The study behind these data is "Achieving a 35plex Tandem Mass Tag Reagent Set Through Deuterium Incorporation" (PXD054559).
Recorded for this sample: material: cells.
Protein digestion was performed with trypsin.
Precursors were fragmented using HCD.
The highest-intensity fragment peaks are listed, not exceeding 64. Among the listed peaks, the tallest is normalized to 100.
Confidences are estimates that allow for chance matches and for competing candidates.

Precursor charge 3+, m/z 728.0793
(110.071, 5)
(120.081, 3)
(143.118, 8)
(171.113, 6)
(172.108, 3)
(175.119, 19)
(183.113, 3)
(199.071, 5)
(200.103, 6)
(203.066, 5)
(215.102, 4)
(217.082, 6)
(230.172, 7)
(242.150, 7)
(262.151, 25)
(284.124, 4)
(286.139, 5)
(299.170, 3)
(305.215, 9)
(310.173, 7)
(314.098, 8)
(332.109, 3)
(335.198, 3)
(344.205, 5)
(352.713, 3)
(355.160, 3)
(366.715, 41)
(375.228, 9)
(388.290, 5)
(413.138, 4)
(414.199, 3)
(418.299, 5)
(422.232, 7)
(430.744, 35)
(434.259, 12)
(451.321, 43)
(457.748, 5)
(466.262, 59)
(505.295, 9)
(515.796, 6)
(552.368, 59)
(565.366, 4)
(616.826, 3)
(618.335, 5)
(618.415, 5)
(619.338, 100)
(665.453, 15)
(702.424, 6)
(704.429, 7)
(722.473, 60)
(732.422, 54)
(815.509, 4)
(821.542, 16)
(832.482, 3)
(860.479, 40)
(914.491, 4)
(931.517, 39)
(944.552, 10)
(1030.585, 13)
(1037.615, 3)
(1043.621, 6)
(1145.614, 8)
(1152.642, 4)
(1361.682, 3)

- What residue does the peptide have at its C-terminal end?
  Lysine, symbol K.

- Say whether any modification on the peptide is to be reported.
  Yes. Modification entry: a TMTpro tag on the N-terminus and a TMTpro tag on K15.

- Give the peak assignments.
  - 451.321: y1 +K(+304.21)
- 552.368: y2 +T
- 665.453: y3 +L
- 722.473: y4 +G
- 821.542: y5 +V
- 1037.615: y7 +SE
- 1152.642: y8 +D
- 434.259: b1 +(+304.21)-E
- 505.295: b2 +A
- 619.338: b3 +N
- 732.422: b4 +I
- 860.479: b5 +Q
- 931.517: b6 +A
- 1030.585: b7 +V
- 1145.614: b8 +D
- 1361.682: b10 +SE
- 914.491: b6-17
- 704.429: a4
- 832.482: a5
- 143.118: int AV-28
- 171.113: int AV
- 172.108: int QA-28
- 199.071: int SE-18
- 200.103: int QA
- 203.066: int DS
- 215.102: int VD
- 217.082: int SE
- 242.150: int IQ
- 286.139: int AVD
- 299.170: int ANI
- 314.098: int DSE-18
- 332.109: int DSE
- 414.199: int QAVD
- 305.215: tag ion

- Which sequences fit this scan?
  (+304.21)-EANIQAVDSEVGLTK(+304.21)
Confidence: 99%

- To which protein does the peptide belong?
  STE20-like serine/threonine-protein kinase (SLK, Q9H2G2), residues 510 to 524.

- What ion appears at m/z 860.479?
  The m/z 860.479 peak is b5, meaning the first 5 residues (EANIQ), charge 1+.